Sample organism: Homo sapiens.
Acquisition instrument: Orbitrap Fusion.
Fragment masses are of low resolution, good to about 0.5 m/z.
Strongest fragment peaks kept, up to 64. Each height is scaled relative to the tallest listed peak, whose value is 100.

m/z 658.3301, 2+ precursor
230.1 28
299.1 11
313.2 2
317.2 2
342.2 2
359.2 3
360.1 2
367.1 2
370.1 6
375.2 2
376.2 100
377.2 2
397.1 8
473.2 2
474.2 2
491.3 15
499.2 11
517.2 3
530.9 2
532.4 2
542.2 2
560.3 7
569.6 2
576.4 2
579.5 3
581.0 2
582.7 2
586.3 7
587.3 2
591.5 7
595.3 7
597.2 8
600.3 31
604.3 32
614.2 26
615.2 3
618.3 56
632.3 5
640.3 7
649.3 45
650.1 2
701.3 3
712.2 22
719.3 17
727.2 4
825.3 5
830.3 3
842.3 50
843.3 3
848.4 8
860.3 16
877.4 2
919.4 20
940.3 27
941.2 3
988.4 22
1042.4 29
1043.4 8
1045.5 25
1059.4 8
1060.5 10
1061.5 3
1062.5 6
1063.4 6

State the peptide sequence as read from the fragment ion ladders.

In neutral form, the 2+ precursor at m/z 658.3301 has a mass of 1314.646 Da.

Reading the y ions from the C-terminus, with water plus a proton (19.018) as the start:
y1 376.2: +357.2 = K(+229.16)
y2 491.3: +115.1 = D
y3 604.3: +113.0 = L/I
y4 719.3: +115.0 = D
y5 848.4: +129.1 = E
y6 919.4: +71.0 = A
Spacing between the final y ion and MH+: 396.3 = residues not identified by this step

b ions, from the N-terminus, starting at a proton (1.007):
b? 397.1: +396.1 = residues not identified by this step
b? 597.2: +200.1 = perhaps A + E, or L/I + S, or T + V (order unknown)
b? 712.2: +115.0 = D
b? 825.3: +113.1 = L/I
b? 940.3: +115.0 = D
Interval from the last b ion to the full peptide (MH+ less H2O): 357.3 = K(+229.16)

So far the sequence reads <gap 396.1>AEDLDK(tmt), with masses in place of the unread parts. Leu and Ile weigh the same, so both are written L.

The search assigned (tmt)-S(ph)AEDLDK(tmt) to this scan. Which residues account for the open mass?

- (tmt)-S(ph): calculated 396.161, observed 396.1
Peptide mass: 1314.647 Da (calculated).

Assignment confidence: near certain, 99%
Matched peaks: y1 +K(tmt) = 376.2, y2 +D = 491.3, y3 +L = 604.3, y4 +D = 719.3, y5 +E = 848.4, y6 +A = 919.4, b1 +(tmt)-S(ph) = 397.1, b3 +AE = 597.2, b4 +D = 712.2, b5 +L = 825.3, b6 +D = 940.3, y1-17 = 359.2, y2-18 = 473.2, y3-18 = 586.3, y4-18 = 701.3, y5-18 = 830.3, b2-98 = 370.1, b3-98 = 499.2, b4-98 = 614.2, b5-98 = 727.2, b6-98 = 842.3, prec-18(2+) = 649.3, y1 M+1 = 377.2, b4-98 M+1 = 615.2, b6-98 M+1 = 843.3, b6 M+1 = 941.2